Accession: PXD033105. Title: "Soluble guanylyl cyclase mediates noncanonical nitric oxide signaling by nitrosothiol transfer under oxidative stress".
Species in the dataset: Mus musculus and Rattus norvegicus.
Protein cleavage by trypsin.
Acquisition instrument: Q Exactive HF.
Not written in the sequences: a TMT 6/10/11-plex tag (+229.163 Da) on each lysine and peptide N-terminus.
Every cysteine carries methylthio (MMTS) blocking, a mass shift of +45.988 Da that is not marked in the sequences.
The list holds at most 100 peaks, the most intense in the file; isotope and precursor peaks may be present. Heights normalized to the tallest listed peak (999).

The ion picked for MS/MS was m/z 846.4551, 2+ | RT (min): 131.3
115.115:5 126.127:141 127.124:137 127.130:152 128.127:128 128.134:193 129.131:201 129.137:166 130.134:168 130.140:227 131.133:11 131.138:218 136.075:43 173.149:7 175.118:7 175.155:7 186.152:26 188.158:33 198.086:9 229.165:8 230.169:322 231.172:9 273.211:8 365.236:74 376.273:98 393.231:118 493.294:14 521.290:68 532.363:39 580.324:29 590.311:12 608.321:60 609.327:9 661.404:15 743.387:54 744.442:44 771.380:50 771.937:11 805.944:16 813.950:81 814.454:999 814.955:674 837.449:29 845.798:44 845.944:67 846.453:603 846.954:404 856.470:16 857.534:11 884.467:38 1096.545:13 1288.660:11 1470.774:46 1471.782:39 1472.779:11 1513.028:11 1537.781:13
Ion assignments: 376.27 y(1), 532.36 y(3), 661.40 y(4), 393.23 b(1), 521.29 b(2), 608.32 b(3), 771.38 b(4), 884.47 b(5), 744.44 y(5)-CH4SO, 590.31 b(3)-H2O, 1096.55 b(7)-CH4SO, 365.24 a(1), 493.29 a(2), 580.32 a(3), 743.39 a(4), 856.47 a(5), 814.45 precursor-CH4SO++, 837.45 precursor-H2O++, 846.45 precursor++, 136.08 Y immonium, 230.17 tag ion, 126.13 reporter ion, 127.12 reporter ion, 127.13 reporter ion, 128.13 reporter ion, 128.13 reporter ion, 129.13 reporter ion, 129.14 reporter ion, 130.13 reporter ion, 130.14 reporter ion, 131.13 reporter ion, 131.14 reporter ion, 231.17 tag ion isotope, 609.33 b(3) isotope, 814.96 precursor-CH4SO++ isotope, 846.95 precursor++ isotope
Call: YQSYIM[Oxidation]EGVK
Confidence in the match: confident
Alternative assignments: none close
Chemical formula: C71[13C]8H124N14[15N]2O22S
Error: -2.9 ppm
Bond coverage: 8 of 9
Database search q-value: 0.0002
Source protein: E3 ubiquitin-protein ligase RNF114 (Rnf114, Q6J2U6)
Residues: 114-123
Taxon: Rattus norvegicus